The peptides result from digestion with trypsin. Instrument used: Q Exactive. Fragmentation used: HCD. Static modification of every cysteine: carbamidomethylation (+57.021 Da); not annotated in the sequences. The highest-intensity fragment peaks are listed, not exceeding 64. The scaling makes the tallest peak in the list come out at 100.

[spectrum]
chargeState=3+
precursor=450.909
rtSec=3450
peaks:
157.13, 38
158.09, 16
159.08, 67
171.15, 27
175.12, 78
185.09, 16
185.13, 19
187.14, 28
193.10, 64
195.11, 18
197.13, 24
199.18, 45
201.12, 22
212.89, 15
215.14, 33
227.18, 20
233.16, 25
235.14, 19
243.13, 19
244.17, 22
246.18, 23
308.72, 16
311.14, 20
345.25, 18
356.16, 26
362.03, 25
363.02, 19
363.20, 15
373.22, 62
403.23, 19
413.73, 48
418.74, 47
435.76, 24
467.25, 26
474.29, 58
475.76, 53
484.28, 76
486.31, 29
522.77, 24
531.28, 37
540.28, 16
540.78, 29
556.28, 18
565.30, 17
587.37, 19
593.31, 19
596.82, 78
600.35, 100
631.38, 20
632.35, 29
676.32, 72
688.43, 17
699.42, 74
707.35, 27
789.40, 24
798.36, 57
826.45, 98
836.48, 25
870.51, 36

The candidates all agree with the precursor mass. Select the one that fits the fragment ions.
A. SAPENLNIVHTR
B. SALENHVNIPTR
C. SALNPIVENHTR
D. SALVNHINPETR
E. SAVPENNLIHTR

Chosen: B (SALENHVNIPTR). Matched b and y ions stand at 4 for A, 11 for B, 5 for C, 5 for D and 4 for E.

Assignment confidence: confident, 99%
Peak annotations:
158.09	y1-NH3
159.08	b2
175.12	y1
235.14	y4-NH3^2
244.17	a3
373.22	y3
418.74	y7^2
467.25	y8-NH3^2
475.76	y8^2
486.31	y4
531.28	y9-H2O^2
540.28	y9^2
596.82	y10^2
600.35	y5
699.42	y6
836.48	y7